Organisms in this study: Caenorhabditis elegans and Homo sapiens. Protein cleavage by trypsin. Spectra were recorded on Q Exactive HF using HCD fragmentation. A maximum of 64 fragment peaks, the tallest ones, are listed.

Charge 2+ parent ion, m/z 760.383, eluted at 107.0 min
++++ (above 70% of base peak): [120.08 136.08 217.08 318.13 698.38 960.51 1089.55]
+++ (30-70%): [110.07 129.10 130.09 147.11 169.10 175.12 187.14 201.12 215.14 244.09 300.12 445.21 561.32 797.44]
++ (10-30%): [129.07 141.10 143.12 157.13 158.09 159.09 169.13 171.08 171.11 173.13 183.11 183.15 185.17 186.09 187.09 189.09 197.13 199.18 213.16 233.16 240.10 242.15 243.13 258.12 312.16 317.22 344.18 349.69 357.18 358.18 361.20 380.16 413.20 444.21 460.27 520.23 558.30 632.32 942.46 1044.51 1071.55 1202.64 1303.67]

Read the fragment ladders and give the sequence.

With m/z 760.383 and charge 2+, the precursor has a neutral mass of 1518.751 Da.

y series, reading in from the C-terminus, initial value water plus a proton (19.018):
y1 175.12: +156.10 = R
y2 361.20: +186.08 = W
y3 460.27: +99.07 = V
y4 561.32: +101.05 = T
y5 698.38: +137.06 = H
y6 797.44: +99.06 = V
y7 960.51: +163.07 = Y
y8 1089.55: +129.04 = E
y9 1202.64: +113.09 = L/I
y10 1303.67: +101.03 = T
From the last y ion to the intact peptide (MH+): 216.09 = possibly D + T, or E + S

b series, read from the N-terminus, beginning at a proton (1.007):
b2 217.08: +216.07 = possibly D + T, or E + S
b3 318.13: +101.05 = T

Together the steps give <gap 216.07>TLEYVHTVWR, with each open stretch written as its mass. Read L as L or I.

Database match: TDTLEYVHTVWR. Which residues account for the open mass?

216.07: TD, 216.075 by calculation
The whole peptide comes to 1518.747 Da, against 1518.751 measured.

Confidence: 99%
Peak annotations:
110.07 Imm-H
136.08 Imm-Y
158.09 y1-NH3+
159.09 Imm-W
173.13 int. TV-CO
175.12 y1+
183.11 int. TV-H2O
187.14 int. TL-CO
189.09 a2+
197.13 int. TL-H2O
201.12 int. TV
215.14 int. TL
217.08 b2+
243.13 int. LE
300.12 b3-H2O+
318.13 b3+
344.18 int. TLE
361.20 y2+
413.20 b4-H2O+
460.27 y3+
561.32 y4+
698.38 y5+
797.44 y6+
960.51 y7+
1071.55 y8-H2O+
1089.55 y8+
1202.64 y9+
1303.67 y10+